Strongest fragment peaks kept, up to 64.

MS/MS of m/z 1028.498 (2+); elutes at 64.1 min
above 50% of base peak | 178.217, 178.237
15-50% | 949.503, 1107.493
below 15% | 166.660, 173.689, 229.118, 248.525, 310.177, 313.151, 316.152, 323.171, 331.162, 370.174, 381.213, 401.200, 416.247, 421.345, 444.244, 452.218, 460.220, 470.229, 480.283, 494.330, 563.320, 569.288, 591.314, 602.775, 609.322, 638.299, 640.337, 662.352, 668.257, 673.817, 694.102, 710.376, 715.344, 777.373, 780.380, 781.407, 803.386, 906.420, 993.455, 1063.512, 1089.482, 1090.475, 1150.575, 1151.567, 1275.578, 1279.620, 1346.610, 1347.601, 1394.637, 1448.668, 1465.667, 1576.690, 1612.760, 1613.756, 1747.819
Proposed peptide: KSDLFADESNPAATEVAYK
Confidence in the match: 99%
Mods: none
Cleavages seen: 15 of 18
Precursor neutral mass: 2054.981 Da
Cleavage: one end was not made by the enzyme
Residues the ladder does not order: K1-D3, Y18-K19
Interpreted peaks: 1107.493: b10 | 949.503: y9 | 310.177: y2 | 1465.667: y14 | 1394.637: y13 | 381.213: y3 | 480.283: y4 | 710.376: y6 | 781.407: y7 | 331.162: b3 | 777.373: b7 | 1613.756: y15 iso1 | 444.244: b4 | 609.322: y5 | 1275.578: b12 | 1090.475: b10-NH3 | 1279.620: y12 | 662.352: b6 | 1612.760: y15 | 563.320: a5 | 1150.575: y11 | 906.420: b8 | 591.314: b5 | 1089.482: b10-H2O | 1576.690: b15 | 673.817: b13 2+ | 313.151: b3-H2O | 316.152: int(SDL) | 602.775: b11 2+ | 638.299: b12 2+ | 1346.610: b13 | 993.455: b9 | 1448.668: y14-NH3 | 715.344: b14-H2O 2+ | 370.174: int(SNPA) | 229.118: int(DL)

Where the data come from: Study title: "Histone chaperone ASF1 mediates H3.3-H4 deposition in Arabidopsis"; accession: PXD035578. The sample was taken from Arabidopsis thaliana. Recorded for this sample: strain: Col-0; method: IP-MS, 140 min gradient, Orbitrap. The protease used was trypsin. Spectra were acquired by HCD fragmentation.